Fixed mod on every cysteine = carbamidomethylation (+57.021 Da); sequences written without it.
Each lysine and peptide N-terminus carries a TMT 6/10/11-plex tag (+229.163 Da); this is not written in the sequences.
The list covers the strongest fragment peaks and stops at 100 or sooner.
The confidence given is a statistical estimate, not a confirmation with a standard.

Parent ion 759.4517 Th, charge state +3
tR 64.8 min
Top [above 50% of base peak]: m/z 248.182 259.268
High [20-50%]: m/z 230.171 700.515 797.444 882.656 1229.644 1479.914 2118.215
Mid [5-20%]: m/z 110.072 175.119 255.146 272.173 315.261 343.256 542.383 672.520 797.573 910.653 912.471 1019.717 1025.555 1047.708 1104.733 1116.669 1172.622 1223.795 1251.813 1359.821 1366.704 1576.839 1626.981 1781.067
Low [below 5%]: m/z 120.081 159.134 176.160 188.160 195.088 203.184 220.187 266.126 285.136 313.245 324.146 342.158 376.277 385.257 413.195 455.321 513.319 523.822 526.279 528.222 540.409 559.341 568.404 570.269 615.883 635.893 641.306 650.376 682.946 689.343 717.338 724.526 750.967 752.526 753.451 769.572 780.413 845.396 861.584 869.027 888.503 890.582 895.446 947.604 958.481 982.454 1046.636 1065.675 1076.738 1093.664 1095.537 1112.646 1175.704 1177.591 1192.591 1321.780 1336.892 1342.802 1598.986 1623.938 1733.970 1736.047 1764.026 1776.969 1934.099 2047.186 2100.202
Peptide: IKPIHGFIDFHQIPR
Estimated probability: 0.99
Molecular formula: C103[13C]8H172N26[15N]2O23
Share of listed intensity explained: 57%
Cleavages seen: 14 of 14
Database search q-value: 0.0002
Source protein: Uncharacterized protein YurQ (yurQ, O32158)
Protein positions: 27-41
Observed mass: 2275.333 Da
Order not shown by the fragments: none
Ion assignments: H immonium (110.072), F immonium (120.081), y1 (175.119), internal-HG (195.088), intact tag (230.171), y2-NH3 (255.146), internal-HQ (266.126), y2 (272.173), internal-FH (285.136), a1 (315.261), internal-HGF (342.158), b1 (343.256), y3 (385.257), internal-FHQ (413.195), internal-KP (455.321), y4 (513.319), internal-FHQI (526.279), internal-DFHQ (528.222), internal-KPI (568.404), y5 (650.376), a2 (672.520), b8++ (682.946), b2 (700.515), p-H2O+++ (753.451), a3 (769.572), y6-NH3 (780.413), y6 (797.444), b3 (797.573), a4 (882.656), y7-NH3 (895.446), b4 (910.653), y7 (912.471), a5 (1019.717), y8 (1025.555), b5 (1047.708), a6 (1076.738), b6 (1104.733), y9 (1172.622), y10 (1229.644), b7 (1251.813), y11 (1366.704), b9 (1479.914), y13 (1576.839), a10 (1598.986), b10 (1626.981), a11 (1736.047), b11 (1764.026), y14 (1934.099)

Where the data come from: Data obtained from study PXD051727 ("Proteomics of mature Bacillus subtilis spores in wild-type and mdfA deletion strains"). The sample was taken from Bacillus subtilis PY79. Experimental condition: strain: PY79; material: mature spores; extract: high pH reversed-phase peptide fraction; fraction: 8. The sample was digested using trypsin. MS instrument: Orbitrap Fusion.